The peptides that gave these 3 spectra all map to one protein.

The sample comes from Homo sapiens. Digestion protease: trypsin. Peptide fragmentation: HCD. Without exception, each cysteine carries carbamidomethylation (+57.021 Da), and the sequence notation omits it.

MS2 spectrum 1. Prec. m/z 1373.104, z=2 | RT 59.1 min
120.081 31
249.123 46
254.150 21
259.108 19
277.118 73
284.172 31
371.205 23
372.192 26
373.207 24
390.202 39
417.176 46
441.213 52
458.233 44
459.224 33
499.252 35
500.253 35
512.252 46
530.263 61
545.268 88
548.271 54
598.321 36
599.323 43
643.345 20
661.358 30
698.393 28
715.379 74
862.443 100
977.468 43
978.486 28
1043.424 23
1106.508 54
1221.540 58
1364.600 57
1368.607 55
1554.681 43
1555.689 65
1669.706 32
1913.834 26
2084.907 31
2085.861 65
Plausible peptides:
#1 EFLSALGDDQDWFDEDFGLSSSHK, 99%
Ions assigned: 120.081 is imm F, 249.123 is a2, 259.108 is b2-H2O, 277.118 is b2, 284.172 is y2, 371.205 is y3, 372.192 is b3-H2O, 390.202 is b3, 441.213 is y4-NH3, 458.233 is y4, 459.224 is b4-H2O, 530.263 is b5-H2O, 545.268 is y5, 548.271 is b5, 643.345 is b6-H2O, 661.358 is b6, 715.379 is y7, 862.443 is y8, 977.468 is y9, 1106.508 is y10, 1221.540 is y11, 1364.600 is precursor-NH3^2, 1368.607 is y12, 1554.681 is y13, 1555.689 is y13 isotope, 1669.706 is y14

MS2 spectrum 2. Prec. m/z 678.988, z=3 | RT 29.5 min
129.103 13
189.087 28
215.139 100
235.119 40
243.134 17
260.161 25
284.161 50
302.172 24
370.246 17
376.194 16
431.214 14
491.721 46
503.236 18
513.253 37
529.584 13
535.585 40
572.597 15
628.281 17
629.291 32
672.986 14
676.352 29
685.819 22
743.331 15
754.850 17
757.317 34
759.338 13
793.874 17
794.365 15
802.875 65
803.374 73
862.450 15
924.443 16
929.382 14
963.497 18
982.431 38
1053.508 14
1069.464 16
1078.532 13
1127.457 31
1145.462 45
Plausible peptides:
#1 STLEPHSTLSPQEDHSNR, 99%
Ions assigned: 189.087 is b2, 215.139 is internal-TL, 235.119 is internal-PH, 243.134 is internal-LE, 284.161 is b3-H2O, 302.172 is b3, 376.194 is y3, 431.214 is b4, 491.721 is y8^2, 513.253 is y4, 628.281 is y5, 672.986 is precursor-H2O^3, 685.819 is y12^2, 757.317 is y6, 793.874 is y14-H2O^2, 794.365 is y14-NH3^2, 802.875 is y14^2, 803.374 is y14^2 isotope, 982.431 is y8, 1069.464 is y9

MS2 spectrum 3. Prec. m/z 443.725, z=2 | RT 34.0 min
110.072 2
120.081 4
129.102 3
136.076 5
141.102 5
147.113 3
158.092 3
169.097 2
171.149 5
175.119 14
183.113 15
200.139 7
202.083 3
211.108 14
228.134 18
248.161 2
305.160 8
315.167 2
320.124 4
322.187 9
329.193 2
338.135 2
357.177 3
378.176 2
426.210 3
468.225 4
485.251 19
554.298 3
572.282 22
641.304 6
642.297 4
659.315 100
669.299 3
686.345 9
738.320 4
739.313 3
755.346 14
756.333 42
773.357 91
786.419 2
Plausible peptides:
#1 INSSYFR, 99%
Ions assigned: 120.081 is imm F, 136.076 is imm Y, 158.092 is y1-NH3, 175.119 is y1, 200.139 is a2, 202.083 is internal-NS, 211.108 is b2-NH3, 228.134 is b2, 305.160 is y2-NH3, 315.167 is b3, 320.124 is internal-SSY-H2O, 322.187 is y2, 338.135 is internal-SSY, 378.176 is y6-H2O^2, 468.225 is y3-NH3, 485.251 is y3, 572.282 is y4, 641.304 is y5-H2O, 659.315 is y5, 755.346 is y6-H2O, 756.333 is y6-NH3, 773.357 is y6

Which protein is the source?
Centrosome-associated protein 350 (CEP350, Q5VT06).